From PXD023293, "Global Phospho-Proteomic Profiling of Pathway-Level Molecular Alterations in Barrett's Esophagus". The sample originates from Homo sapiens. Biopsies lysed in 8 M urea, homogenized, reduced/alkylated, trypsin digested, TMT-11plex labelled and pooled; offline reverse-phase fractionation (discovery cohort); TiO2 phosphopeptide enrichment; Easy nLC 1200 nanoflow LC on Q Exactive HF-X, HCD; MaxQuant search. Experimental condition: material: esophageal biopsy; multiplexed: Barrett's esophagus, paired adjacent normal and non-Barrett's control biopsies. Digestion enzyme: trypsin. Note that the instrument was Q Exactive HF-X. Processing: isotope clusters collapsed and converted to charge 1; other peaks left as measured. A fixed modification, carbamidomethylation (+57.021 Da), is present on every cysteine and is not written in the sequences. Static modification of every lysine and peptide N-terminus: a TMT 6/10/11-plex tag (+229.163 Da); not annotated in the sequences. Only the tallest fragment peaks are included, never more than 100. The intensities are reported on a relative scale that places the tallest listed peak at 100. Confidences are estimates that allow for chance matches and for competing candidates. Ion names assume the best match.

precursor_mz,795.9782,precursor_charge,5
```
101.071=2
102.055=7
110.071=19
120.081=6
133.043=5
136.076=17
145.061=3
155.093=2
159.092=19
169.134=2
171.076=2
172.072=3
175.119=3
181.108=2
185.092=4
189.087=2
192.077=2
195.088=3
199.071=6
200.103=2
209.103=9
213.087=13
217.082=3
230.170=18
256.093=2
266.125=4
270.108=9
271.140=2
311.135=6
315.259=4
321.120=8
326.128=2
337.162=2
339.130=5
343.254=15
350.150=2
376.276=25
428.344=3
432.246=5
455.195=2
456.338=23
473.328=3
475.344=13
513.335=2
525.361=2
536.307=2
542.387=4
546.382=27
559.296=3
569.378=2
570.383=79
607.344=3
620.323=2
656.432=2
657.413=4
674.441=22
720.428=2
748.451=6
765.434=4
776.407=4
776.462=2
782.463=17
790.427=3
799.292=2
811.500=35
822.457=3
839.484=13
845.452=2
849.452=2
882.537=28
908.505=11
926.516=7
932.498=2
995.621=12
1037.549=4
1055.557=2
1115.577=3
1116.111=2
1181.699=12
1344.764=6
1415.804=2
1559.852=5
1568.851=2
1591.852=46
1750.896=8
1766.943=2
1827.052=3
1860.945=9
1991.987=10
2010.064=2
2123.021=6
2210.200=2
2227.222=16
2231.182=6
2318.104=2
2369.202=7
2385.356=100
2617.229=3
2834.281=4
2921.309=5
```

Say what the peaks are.
y1 +K: 376.276
y2 +V: 475.344
y3 +A: 546.382
y4 +Q: 674.441
y5 +H: 811.500
y6 +A: 882.537
y7 +I: 995.621
y8 +W: 1181.699
y9 +Y: 1344.764
y10 +A: 1415.804
y12 +GS: 1559.852
y15 +GDE: 1860.945
y16 +M: 1991.987
y17 +M: 2123.021
y22: 2617.229
y24 +GC: 2834.281
y25 +S: 2921.309
b1 +L: 343.254
b2 +I: 456.338
b3 +N: 570.383
b5 +PD: 782.463
b6 +G: 839.484
b7 +S: 926.516
b8 +E: 1055.557
y4-H2O: 656.432
y4-NH3: 657.413
b5-NH3: 765.434
b6-NH3: 822.457
b7-H2O: 908.505
b8-H2O: 1037.549
a1: 315.259
a2: 428.344
a3: 542.387
internal-GS: 145.061
internal-AH-CO: 181.108
internal-PD-CO: 185.092
internal-SE-CO: 189.087
internal-GH: 195.088
internal-SE-H2O: 199.071
internal-QA: 200.103
internal-AH: 209.103
internal-PD: 213.087
internal-SE: 217.082
internal-HQ: 266.125
internal-PDG: 270.108
internal-GHM: 326.128
internal-AHQ: 337.162
internal-YW: 350.150
imm Q: 101.071
imm E: 102.055
imm H: 110.071
imm C(cam): 133.043
imm Y: 136.076
imm W: 159.092
whole tag: 230.170

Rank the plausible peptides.
LINPDGSESGCGGWGHMMGDEGSAYWIAHQAVK (prob. 0.99)

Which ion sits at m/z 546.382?
m/z 546.382 is y3: the last 3 residues (AVK), charge 1+.

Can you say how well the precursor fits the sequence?
+0.1 ppm, based on a calculated m/z of 795.9782.